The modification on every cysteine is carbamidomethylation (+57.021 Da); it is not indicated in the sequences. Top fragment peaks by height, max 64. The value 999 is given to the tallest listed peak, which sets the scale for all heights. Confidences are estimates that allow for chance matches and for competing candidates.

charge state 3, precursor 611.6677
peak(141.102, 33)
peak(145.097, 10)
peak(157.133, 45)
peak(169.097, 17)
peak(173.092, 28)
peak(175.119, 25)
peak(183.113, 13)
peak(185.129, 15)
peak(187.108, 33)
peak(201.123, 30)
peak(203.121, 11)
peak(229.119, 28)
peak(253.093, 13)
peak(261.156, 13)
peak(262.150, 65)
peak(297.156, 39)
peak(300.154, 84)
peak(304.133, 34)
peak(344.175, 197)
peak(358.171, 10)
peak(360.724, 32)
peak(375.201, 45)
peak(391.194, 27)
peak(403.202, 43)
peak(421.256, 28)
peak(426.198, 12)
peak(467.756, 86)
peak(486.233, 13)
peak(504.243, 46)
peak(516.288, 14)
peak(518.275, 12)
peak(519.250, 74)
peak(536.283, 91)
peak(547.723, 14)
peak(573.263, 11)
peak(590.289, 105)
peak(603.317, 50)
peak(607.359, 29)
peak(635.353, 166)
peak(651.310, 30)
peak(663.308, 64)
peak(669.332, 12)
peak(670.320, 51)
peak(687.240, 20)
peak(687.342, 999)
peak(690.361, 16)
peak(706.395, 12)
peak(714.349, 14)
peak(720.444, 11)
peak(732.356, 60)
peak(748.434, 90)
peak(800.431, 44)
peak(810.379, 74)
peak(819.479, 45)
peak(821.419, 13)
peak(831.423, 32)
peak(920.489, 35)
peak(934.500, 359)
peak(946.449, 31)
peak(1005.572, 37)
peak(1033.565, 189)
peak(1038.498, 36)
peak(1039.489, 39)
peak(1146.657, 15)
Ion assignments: 175.119: y1 | 262.150: y2 | 391.194: y3 | 519.250: y4 | 590.289: y5 | 687.342: y6 | 344.175: y6++ | 800.431: y7 | 421.256: b4 | 536.283: b5 | 635.353: b6 | 748.434: b7 | 819.479: b8 | 934.500: b9 | 467.756: b9++ | 1033.565: b10 | 1146.657: b11 | 573.263: y5-NH3 | 669.332: y6-H2O | 670.320: y6-NH3 | 518.275: b5-H2O | 821.419: b16-NH3++ | 607.359: a6 | 720.444: a7 | 1005.572: a10 | 141.102: PA-CO internal | 157.133: IA-CO internal | 169.097: PA internal | 185.129: IA internal | 253.093: HD internal | 297.156: PAQ internal | 300.154: IAD internal | 426.198: PAQE internal
Assignment: LGIHDVIADVIPAQESR 99%
Modifications: none | Formula: C80H133N23O26 | Mass error: +1.1 ppm | Matched intensity: 77% | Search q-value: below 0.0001 | Source protein: FHA domain-containing protein (B9G79_15965, A0A1Z3NBY4) | Position in protein: 83-99 | Precursor neutral mass: 1831.981 Da | Order not fixed by the main ion series: L1-H4
Probably co-isolated: TAMVIEELDVEVENNK (3+, m/z 611.64): 173.092: b2 | 261.156: y2 | 304.133: b3 | 375.201: y3 | 403.202: b4 | 504.243: y4 | 516.288: b5 | 732.356: y6 | 831.423: y7 | 946.449: y8

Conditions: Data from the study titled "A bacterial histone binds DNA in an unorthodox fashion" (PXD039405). Conditions of this sample: organism: Bdellovibrio bacteriovorus; material: cells; extract: whole cell extract; method: Q Exactive, HCD, 120 min gradient. The proteins were cleaved with trypsin. The fragments were produced by HCD.